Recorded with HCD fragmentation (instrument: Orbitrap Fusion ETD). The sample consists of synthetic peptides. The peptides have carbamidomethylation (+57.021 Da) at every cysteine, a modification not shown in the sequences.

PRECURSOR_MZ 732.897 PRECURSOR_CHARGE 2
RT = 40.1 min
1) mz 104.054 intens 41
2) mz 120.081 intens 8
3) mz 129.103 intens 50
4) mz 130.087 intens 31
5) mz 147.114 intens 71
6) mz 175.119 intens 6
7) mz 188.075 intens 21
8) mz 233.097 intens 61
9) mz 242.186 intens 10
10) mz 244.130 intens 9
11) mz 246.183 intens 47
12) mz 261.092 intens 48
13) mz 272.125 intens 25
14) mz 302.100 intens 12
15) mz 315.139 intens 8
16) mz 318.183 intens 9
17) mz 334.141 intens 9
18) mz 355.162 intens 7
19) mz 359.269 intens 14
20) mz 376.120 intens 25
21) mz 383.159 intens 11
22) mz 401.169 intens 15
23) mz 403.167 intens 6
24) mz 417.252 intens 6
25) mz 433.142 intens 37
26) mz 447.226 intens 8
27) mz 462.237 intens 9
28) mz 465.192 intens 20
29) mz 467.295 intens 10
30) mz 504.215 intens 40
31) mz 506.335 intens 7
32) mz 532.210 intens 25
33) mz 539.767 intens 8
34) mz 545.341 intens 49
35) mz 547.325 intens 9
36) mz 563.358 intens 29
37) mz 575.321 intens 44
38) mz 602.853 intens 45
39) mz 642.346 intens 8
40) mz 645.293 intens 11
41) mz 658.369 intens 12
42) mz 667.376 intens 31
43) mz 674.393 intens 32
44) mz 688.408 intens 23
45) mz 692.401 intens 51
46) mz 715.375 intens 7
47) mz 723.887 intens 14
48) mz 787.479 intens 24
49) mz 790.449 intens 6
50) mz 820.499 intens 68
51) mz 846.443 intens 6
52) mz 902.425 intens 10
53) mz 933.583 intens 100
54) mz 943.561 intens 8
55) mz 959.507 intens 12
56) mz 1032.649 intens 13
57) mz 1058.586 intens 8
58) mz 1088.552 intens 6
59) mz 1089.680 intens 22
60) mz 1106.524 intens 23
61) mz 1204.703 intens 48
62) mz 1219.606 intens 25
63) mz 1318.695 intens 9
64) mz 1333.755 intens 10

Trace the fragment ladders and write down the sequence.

The precursor at m/z 732.897, charge 2+, has a neutral mass of 1463.779 Da.

y series, read from the C-terminus, starting from water plus a proton (19.018):
y1 147.114: +128.096 = K
y2 246.183: +99.069 = V
y3 359.269: +113.086 = L/I
y4 506.335: +147.066 = F
y5 563.358: +57.023 = G
y6 692.401: +129.043 = E
y7 820.499: +128.098 = K
y8 933.583: +113.084 = L/I
y9 1032.649: +99.066 = V
y10 1089.680: +57.031 = G
y11 1204.703: +115.023 = D
y12 1333.755: +129.052 = E
Intact peptide (MH+) less the final y ion: 131.03 = M

Reading the b ions from the N-terminus, with a proton (1.007) as the start:
b2 261.092: +260.085 = a mass that would fit E + M
b3 376.120: +115.028 = D
b4 433.142: +57.022 = G
b5 532.210: +99.068 = V
b6 645.293: +113.083 = L/I
b(n) 1106.524: +461.231 = an open gap
b(n) 1219.606: +113.082 = L/I
Subtract the last b ion from the whole peptide (MH+, less water): 227.17 = a mass that would fit K + V

Result: MEDGVLKEGFLVK, 1463.769 Da (calculated). Telling L from I takes more than these masses.

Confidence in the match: 99%
Peak identities:
104.054 M immonium
120.081 F immonium
129.103 y1-H2O
130.087 y1-NH3
147.114 y1
233.097 a2
242.186 int. LK
246.183 y2
261.092 b2
272.125 int. DGV
302.100 int. EDG
318.183 int. GFL
334.141 int. EGF
359.269 y3
376.120 b3
401.169 int. EDGV
417.252 int. GFLV
433.142 b4
447.226 int. EGFL
462.237 int. KEGF
467.295 y8++
504.215 a5
506.335 y4
532.210 b5
545.341 y10++
563.358 y5
602.853 y11++
645.293 b6
658.369 y12-H2O++
667.376 y12++
674.393 y6-H2O
692.401 y6
723.887 p-H2O++
820.499 y7
933.583 y8
1032.649 y9
1089.680 y10
1106.524 b10
1204.703 y11
1219.606 b11
1333.755 y12